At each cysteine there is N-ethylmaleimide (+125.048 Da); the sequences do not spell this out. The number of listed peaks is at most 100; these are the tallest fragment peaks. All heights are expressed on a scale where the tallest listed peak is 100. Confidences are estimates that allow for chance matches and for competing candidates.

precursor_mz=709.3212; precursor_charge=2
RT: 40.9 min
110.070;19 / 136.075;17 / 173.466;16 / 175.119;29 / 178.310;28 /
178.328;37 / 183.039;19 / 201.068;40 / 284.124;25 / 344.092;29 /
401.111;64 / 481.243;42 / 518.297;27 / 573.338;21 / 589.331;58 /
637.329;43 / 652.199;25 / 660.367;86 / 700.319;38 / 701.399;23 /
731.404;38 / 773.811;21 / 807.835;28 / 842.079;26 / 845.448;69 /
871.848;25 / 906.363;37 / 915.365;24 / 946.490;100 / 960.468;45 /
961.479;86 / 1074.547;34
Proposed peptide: CDGATNAAATLER
Estimated probability: 99%
Mass error: -1.8 ppm
Share of listed intensity explained: 50%
Backbone bonds with an ion: 9 of 12
Measured neutral mass: 1416.628 Da
Order not fixed by the main ion series: C1-D2, T10-E12
Ions assigned:
mz,ion
175.119,y_1
201.068,a_1
344.092,b_2
401.111,b_3
518.297,y_4
589.331,y_5
660.367,y_6
700.319,prec-H2O²⁺
731.404,y_7
845.448,y_8
946.490,y_9
1074.547,y_11

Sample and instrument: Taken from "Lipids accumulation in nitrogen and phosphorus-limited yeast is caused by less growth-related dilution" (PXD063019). Species listed for the study: Yarrowia lipolytica and Rhodotorula toruloides. Sample conditions: strain: IFO0880; material: cells; method: label-free data-dependent acquisition, Orbitrap Fusion Lumos. Peptides were generated by digestion with trypsin. The spectra were recorded with HCD fragmentation.